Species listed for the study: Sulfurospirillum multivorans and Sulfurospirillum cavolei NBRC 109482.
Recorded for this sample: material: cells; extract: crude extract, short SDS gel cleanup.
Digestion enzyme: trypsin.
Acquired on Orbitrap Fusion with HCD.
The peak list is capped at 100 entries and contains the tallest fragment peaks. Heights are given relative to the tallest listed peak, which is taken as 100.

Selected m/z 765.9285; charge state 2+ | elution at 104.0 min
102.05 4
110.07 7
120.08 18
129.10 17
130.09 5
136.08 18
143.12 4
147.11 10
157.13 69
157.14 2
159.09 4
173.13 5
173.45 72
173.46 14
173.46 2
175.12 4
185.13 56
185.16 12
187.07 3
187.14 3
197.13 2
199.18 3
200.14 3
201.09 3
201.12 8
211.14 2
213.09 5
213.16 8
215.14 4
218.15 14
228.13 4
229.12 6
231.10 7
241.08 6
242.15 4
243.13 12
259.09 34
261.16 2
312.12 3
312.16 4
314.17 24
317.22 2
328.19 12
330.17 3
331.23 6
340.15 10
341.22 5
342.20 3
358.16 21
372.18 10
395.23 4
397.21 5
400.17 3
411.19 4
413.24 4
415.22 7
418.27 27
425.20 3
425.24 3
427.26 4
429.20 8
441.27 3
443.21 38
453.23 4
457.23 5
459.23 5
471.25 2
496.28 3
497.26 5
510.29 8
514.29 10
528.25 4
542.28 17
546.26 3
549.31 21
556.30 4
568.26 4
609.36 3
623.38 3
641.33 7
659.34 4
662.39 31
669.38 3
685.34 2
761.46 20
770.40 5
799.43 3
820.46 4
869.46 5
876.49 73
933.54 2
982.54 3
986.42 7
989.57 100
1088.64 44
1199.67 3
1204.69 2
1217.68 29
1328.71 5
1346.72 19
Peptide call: ALEEVIDVLMSIAK
Reliability: 0.99
PTMs: none
Elemental formula: C68H119N15O22S
Monoisotopic mass: 1529.8375 Da
Bonds covered: 12 of 13
Order not fixed by the main ion series: A1-L2
Peak assignments:
  102.05 immonium E
  129.10 y1-H2O
  130.09 y1-NH3
  147.11 y1
  157.13 a2
  185.13 b2
  185.16 internal VI-CO
  200.14 y2-H2O
  201.12 y2-NH3
  213.16 internal VI
  215.14 internal LE-CO
  218.15 y2
  229.12 internal EV
  231.10 internal EE-CO
  241.08 internal EE-H2O
  243.13 internal LE
  259.09 internal EE
  314.17 b3
  328.19 internal VID
  331.23 y3
  340.15 internal EEV-H2O
  342.20 internal EVI
  358.16 internal EEV
  372.18 internal LEE
  415.22 a4
  418.27 y4
  425.20 b4-H2O
  427.26 internal VIDV
  441.27 internal IDVL
  443.21 b4
  457.23 internal EVID
  459.23 internal DVLM
  471.25 internal LEEV
  514.29 a5
  542.28 b5
  549.31 y5
  662.39 y6
  761.46 y7
  770.40 b7
  869.46 b8
  876.49 y8
  982.54 b9
  989.57 y9
  1088.64 y10
  1199.67 y11-H2O
  1217.68 y11
  1328.71 y12-H2O
  1346.72 y12